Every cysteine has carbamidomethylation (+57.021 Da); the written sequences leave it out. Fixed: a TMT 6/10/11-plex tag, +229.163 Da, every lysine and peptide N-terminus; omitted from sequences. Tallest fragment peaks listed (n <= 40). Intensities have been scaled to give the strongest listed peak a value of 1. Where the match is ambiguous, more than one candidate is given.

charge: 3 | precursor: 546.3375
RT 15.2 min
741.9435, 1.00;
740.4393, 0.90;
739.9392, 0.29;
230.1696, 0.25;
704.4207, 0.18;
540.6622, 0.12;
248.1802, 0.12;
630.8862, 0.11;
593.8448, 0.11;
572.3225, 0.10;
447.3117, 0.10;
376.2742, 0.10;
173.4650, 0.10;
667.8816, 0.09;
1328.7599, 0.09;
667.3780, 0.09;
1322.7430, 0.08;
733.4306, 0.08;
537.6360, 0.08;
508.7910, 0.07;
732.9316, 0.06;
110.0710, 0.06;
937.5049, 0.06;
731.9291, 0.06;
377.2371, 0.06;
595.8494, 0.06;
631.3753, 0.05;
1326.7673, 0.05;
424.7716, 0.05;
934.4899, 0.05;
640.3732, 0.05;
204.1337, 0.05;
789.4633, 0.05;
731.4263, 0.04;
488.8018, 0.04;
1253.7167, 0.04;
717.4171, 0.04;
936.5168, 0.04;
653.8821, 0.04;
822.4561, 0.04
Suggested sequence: FNKQDVAK
ID confidence: probable
Other possibilities: n/a
Chemical formula: C66[13C]12H128N15[15N]3O19 | Monoisotopic mass: 1635.9917 Da | Cleavages seen: 5 of 7 | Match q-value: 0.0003 | Protein's organism: Chaetomium thermophilum
Peak assignments: 230.1696 (whole tag); 376.2742 (y_1); 377.2371 (b_1); 424.7716 (b_3++); 447.3117 (y_2); 488.8018 (b_4++); 540.6622 (precursor-NH3+++); 595.8494 (b_6++); 630.8862 (y_7++); 789.4633 (y_5)

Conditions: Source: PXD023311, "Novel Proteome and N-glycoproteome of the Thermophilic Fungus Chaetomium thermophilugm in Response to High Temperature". Biological source: Thermochaetoides thermophila. Cleaved with trypsin. MS instrument: Q Exactive Plus | fragmentation: HCD.